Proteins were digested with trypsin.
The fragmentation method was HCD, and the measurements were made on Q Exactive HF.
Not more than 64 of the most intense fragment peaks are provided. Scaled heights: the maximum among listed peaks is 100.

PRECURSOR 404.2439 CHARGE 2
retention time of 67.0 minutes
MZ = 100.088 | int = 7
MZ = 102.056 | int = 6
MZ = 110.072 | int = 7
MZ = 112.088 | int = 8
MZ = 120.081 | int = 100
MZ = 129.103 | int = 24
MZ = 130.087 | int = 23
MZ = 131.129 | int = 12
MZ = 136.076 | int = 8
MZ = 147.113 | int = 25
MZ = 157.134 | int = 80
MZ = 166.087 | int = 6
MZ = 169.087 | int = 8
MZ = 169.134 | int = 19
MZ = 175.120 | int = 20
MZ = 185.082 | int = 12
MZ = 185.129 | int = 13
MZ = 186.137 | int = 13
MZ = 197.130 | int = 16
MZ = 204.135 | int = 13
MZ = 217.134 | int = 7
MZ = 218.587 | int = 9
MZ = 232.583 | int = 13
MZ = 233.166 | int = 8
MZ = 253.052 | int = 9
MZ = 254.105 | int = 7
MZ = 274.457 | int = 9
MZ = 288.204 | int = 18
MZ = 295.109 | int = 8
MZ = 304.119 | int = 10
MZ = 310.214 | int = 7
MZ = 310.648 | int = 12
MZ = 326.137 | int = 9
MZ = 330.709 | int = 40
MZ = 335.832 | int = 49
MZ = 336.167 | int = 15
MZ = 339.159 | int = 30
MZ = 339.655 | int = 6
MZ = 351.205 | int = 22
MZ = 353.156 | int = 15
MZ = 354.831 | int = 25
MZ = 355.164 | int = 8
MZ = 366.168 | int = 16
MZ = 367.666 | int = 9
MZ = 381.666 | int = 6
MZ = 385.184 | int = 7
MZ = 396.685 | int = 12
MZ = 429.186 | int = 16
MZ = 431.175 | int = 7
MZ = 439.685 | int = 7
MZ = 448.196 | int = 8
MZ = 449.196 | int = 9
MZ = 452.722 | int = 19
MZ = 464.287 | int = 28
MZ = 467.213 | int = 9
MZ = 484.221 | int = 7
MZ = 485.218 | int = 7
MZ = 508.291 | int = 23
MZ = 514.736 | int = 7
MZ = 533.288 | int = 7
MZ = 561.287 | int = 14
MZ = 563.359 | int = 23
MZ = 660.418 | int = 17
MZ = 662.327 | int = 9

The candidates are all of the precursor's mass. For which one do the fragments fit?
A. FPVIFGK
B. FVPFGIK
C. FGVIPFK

(A)

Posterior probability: 99%
Fragment matches: y(1) +K = 147.113 | y(2) +G = 204.135 | y(3) +F = 351.205 | y(4) +I = 464.287 | y(5) +V = 563.359 | y(6) +P = 660.418 | y(6)++ = 330.709 | y(1)-H2O = 129.103 | y(1)-NH3 = 130.087 | a(2) = 217.134 | internal PVI = 310.214 | imm F = 120.081